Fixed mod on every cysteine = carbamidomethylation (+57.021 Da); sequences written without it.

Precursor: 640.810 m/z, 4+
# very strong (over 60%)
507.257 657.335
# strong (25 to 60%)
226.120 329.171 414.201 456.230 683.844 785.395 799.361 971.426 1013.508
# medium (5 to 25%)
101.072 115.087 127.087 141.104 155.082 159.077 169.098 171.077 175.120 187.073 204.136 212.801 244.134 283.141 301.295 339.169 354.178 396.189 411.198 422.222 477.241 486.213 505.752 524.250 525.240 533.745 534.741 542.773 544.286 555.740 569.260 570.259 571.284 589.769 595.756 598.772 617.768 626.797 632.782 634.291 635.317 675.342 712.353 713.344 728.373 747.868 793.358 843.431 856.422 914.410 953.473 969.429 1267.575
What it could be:
1) GEQGP(+15.99)KGEP(+15.99)GPAGPQGAP(+15.99)GPAGEEGKR (70%)
Measured neutral mass: 2559.211 Da
Peak identities: 657.335 is y6-H2O; 507.257 is y10++; 456.230 is y14+++; 1013.508 is y10; 329.171 is y6-H2O++; 683.844 is y14++; 226.120 is PQ internal; 799.361 is b8; 712.353 is y15++; 969.429 is b10; 354.178 is AGPQ internal; 283.141 is GPQ internal; 101.072 is imm(Q); 187.073 is b2; 171.077 is GP(+15.99) internal; 571.284 is y12++; 155.082 is GP internal; 127.087 is GP-CO internal; 675.342 is y6; 626.797 is y13-NH3++; 422.222 is y8++; 747.868 is y16++; 339.169 is P(+15.99)GPA internal; 728.373 is y7-H2O; 175.120 is y1; 169.098 is PA internal; 542.773 is y11++; 525.240 is b11-NH3++; 635.317 is y13++; 159.077 is a2; 569.260 is b12++; 843.431 is y8; 533.745 is b11++; 396.189 is P(+15.99)GPAG internal; 524.250 is PQGAP(+15.99)G internal; 141.104 is PA-CO internal

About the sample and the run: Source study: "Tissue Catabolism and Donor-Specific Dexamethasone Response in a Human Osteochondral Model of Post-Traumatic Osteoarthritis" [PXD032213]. The biological material was derived from Homo sapiens. Conditions of this sample: material: explant culture medium; clinical group: normal (Collins grade 0-1); treatment: no treatment; time: pooled medium days 3-21; medium: low-glucose phenol red-free DMEM. Enzyme used for proteolysis: trypsin. Which instrument and fragmentation? Q Exactive HF-X and HCD.